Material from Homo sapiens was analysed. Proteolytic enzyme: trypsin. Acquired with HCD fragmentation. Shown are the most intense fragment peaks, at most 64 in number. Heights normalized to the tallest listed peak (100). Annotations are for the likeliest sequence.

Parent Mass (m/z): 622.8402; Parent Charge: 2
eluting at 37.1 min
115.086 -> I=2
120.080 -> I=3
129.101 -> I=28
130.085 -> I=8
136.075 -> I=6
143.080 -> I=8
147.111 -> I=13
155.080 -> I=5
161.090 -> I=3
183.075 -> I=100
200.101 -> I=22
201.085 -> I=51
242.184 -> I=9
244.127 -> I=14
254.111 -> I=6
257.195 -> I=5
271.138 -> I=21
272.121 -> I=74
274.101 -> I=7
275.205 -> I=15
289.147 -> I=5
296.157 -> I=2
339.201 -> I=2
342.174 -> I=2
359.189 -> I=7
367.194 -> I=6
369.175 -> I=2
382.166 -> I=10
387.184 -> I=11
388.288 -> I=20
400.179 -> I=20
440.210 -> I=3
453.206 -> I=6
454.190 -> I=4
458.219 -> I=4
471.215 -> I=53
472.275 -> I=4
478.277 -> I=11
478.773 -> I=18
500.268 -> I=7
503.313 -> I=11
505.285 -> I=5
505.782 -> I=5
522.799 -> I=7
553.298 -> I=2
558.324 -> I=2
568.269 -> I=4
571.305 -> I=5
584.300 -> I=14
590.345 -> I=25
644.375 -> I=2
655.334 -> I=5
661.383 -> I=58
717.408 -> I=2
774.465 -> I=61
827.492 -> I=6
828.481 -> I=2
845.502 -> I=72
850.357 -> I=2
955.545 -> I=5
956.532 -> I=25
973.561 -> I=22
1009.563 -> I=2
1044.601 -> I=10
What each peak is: 147.111 [y(1)], 275.205 [y(2)], 388.288 [y(3)], 503.313 [y(4)], 590.345 [y(5)], 661.383 [y(6)], 774.465 [y(7)], 845.502 [y(8)], 973.561 [y(9)], 1044.601 [y(10)], 522.799 [y(10)^2], 558.324 [y(11)^2], 201.085 [b(2)], 272.121 [b(3)], 400.179 [b(4)], 471.215 [b(5)], 584.300 [b(6)], 655.334 [b(7)], 129.101 [y(1)-H2O], 130.085 [y(1)-NH3], 257.195 [y(2)-H2O], 827.492 [y(8)-H2O], 828.481 [y(8)-NH3], 955.545 [y(9)-H2O], 956.532 [y(9)-NH3], 478.277 [y(9)-H2O^2], 478.773 [y(9)-NH3^2], 183.075 [b(2)-H2O], 254.111 [b(3)-H2O], 382.166 [b(4)-H2O], 453.206 [b(5)-H2O], 454.190 [b(5)-NH3], 244.127 [a(3)], 115.086 [internal AA-CO], 143.080 [internal AA], 200.101 [internal AQ], 242.184 [internal LK], 271.138 [internal AAQ], 274.101 [internal ASD], 342.174 [internal AAQA], 387.184 [internal LASD]
Rank 1: [Acetyl]-SAAQALASDLKK, probability 99%
Mods: acetylation on the N-terminus | Calculated mass: 1243.6772 Da | Explained intensity: 91% | From protein: Testis-expressed protein 13A (TEX13A, Q9BXU3) | Residues: 102-113 | Organism: Homo sapiens | Neutral mass: 1243.666 Da | Residues whose order the peaks leave open: none